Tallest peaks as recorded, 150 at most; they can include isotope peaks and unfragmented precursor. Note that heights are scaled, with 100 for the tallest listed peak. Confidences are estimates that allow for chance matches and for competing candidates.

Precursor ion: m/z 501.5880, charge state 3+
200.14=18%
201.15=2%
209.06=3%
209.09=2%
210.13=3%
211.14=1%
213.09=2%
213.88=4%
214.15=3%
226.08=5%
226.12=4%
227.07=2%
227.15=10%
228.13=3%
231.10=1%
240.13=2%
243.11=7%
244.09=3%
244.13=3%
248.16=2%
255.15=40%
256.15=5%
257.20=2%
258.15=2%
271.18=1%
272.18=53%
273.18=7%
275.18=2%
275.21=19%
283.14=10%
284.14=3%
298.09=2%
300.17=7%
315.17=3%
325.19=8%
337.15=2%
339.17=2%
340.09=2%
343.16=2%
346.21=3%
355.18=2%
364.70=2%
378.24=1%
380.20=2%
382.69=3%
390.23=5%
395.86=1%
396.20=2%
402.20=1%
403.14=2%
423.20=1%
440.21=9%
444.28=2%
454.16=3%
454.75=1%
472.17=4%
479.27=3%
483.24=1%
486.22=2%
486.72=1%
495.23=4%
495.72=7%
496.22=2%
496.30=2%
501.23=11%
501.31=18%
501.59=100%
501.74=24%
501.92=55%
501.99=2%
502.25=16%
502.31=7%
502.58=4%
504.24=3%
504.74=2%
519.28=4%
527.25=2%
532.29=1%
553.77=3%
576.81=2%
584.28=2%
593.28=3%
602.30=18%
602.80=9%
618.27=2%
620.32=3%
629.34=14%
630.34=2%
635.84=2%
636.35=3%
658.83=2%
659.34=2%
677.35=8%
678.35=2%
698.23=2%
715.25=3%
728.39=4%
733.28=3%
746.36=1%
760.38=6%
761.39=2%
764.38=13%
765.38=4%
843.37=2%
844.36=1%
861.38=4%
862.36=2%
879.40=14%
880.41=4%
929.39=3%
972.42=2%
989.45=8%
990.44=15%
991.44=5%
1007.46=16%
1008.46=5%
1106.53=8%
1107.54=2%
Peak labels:
275.21 → y2
390.23 → y3
519.28 → y4
620.32 → y5
677.35 → y6
764.38 → y7
382.69 → y7^2
879.40 → y8
440.21 → y8^2
1007.46 → y9
504.24 → y9^2
1106.53 → y10
553.77 → y10^2
602.30 → y11^2
658.83 → y12^2
300.17 → b2
496.30 → b4
659.34 → y6-18
746.36 → y7-18
861.38 → y8-18
989.45 → y9-18
990.44 → y9-17
495.23 → y9-18^2
495.72 → y9-17^2
593.28 → y11-18^2
272.18 → a2
501.59 → precursor^3
231.10 → internal-TE
244.13 → internal-DK
325.19 → internal-PVQ
343.16 → internal-VQD
527.25 → internal-PVQDS
496.22 → y9-17^2 isotope
501.92 → precursor^3 isotope
502.25 → precursor^3 2nd isotope
502.58 → precursor^3 3rd isotope
504.74 → y9^2 isotope
602.80 → y11^2 isotope
678.35 → y6 isotope
765.38 → y7 isotope
880.41 → y8 isotope
991.44 → y9-17 isotope
1008.46 → y9 isotope
1107.54 → y10 isotope
Candidates, best first:
1) WLPVQDSGTEDKK (confidence 99%)
Modifications: none | Molecular formula: C66H103N17O23 | Precursor error: +0.6 ppm | Share of listed intensity explained: 59% | Backbone bonds with an ion: 11 of 12 | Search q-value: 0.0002 | Protein match: Signal peptidase complex subunit 1 (Spcs1, D3ZFK5) | Position in protein: 137-149

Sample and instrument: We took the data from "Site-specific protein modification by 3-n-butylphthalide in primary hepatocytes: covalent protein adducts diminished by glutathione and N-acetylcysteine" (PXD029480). Origin (species): Rattus norvegicus. Protease: trypsin. MS instrument: Q Exactive HF-X.